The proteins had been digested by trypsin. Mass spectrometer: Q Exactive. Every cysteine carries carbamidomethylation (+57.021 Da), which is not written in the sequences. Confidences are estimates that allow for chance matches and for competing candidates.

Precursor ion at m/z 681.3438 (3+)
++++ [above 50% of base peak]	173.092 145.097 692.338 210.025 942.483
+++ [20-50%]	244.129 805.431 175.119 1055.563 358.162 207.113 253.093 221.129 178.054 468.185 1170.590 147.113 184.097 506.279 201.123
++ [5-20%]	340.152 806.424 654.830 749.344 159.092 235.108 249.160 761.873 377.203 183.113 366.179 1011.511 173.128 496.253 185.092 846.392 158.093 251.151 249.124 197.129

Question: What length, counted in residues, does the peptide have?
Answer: Length: 18 residues.

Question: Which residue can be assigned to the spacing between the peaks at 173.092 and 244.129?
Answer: They sit 71.037 apart, and that matches alanine (A) (residue mass 71.037).

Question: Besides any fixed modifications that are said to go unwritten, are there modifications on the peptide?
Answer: No modification to report.

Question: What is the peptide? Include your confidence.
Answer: {"TAAYISQHDLHIGEMTVR": "secure, 99%"}

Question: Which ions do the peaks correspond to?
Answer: 173.092 is b2 | 145.097 is a2 | 692.338 is y6 | 942.483 is y8 | 244.129 is b3 | 805.431 is y7 | 175.119 is y1 | 1055.563 is y9 | 207.113 is int. AY-28 | 253.093 is int. HD | 468.185 is int. SQHD | 1170.590 is y10 | 506.279 is y4 | 201.123 is int. IS | 235.108 is int. AY | 761.873 is y13^2 | 183.113 is int. IS-18 | 366.179 is int. HDL | 173.128 is int. IS-28 | 158.093 is y1-17 | 251.151 is int. LH

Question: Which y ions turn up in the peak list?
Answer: y1, y4, y6, y7, y8, y9, y10 and y13.

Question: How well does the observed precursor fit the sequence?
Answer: With a calculated m/z of 681.3423, the error comes to +2.2 ppm.